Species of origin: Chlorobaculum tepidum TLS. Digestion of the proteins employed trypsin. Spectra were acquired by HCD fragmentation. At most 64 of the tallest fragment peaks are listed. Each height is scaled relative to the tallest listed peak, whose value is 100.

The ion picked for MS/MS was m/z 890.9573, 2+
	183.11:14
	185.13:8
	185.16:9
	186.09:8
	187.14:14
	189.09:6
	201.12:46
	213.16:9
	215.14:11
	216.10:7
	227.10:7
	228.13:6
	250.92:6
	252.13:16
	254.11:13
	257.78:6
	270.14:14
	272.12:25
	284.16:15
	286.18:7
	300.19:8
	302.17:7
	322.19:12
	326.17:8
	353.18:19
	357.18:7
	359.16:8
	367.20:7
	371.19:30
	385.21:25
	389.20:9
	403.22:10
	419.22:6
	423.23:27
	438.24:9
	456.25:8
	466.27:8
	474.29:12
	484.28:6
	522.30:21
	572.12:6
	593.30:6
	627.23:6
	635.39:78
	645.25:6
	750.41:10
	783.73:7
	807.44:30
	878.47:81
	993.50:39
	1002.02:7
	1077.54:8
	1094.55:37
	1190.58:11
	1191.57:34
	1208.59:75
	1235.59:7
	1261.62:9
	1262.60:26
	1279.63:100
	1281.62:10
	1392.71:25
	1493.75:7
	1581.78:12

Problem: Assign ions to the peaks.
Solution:
322.19 → y2+ +FR
423.23 → y3+ +T
522.30 → y4+ +V
635.39 → y5+ +I
750.41 → y6+ +D
807.44 → y7+ +G
878.47 → y8+ +A
993.50 → y9+ +D
1094.55 → y10+ +T
1208.59 → y11+ +N
1279.63 → y12+ +A
1392.71 → y13+ +L
1493.75 → y14+ +T
201.12 → b2+ +VT
389.20 → b4+ +ST
1190.58 → y11-H2O+
1191.57 → y11-NH3+
1261.62 → y12-H2O+
1262.60 → y12-NH3+
183.11 → b2-H2O+
270.14 → b3-H2O+
371.19 → b4-H2O+
484.28 → b5-H2O+
185.13 → int LA
185.16 → int IV-CO
186.09 → int AN
187.14 → int TL-CO
189.09 → int TS
213.16 → int IV
215.14 → int TL
216.10 → int NT
284.16 → int STL-H2O
286.18 → int TLA
302.17 → int STL
357.18 → int AGDI
385.21 → int GDIV
403.22 → int TSTL

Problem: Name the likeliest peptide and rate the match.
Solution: VTSTLANTDAGDIVTFR (prob. 99%)

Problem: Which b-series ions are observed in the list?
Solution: b2 and b4.